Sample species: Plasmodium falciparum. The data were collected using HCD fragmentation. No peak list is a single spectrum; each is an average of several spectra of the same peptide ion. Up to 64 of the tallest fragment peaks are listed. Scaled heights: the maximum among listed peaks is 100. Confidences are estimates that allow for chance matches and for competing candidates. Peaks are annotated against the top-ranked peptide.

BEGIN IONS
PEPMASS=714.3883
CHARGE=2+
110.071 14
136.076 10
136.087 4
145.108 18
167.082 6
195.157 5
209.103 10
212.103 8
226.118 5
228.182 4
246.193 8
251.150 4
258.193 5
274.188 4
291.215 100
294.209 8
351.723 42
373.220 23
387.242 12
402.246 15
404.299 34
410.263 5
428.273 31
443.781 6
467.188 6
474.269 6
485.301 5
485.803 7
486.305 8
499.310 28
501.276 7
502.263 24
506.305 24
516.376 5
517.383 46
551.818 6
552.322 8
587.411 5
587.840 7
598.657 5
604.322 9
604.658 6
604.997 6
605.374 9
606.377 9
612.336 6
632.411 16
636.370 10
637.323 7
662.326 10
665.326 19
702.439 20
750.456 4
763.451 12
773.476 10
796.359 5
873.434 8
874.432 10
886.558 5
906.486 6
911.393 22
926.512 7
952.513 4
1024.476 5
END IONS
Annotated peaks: 291.215 y1 +K(itraq4), 404.299 y2 +I, 517.383 y3 +L, 632.411 y4 +D, 763.451 y5 +M, 926.512 y6 +Y, 258.193 b1 +(itraq4)-I, 373.220 b2 +D, 502.263 b3 +E, 665.326 b4 +Y, 796.359 b5 +M, 911.393 b6 +D, 1024.476 b7 +L, 274.188 y1-NH3, 474.269 a3, 637.323 a4, 136.076 immonium Y, 145.108 cleaved tag
Leading candidate: (itraq4)-IDEYMDLIK(itraq4) (99%)
Modifications: an iTRAQ 4-plex tag on the N-terminus and an iTRAQ 4-plex tag on K9; Monoisotopic mass: 1426.7621 Da; Matched intensity: 45%; Bond coverage: 8 of 8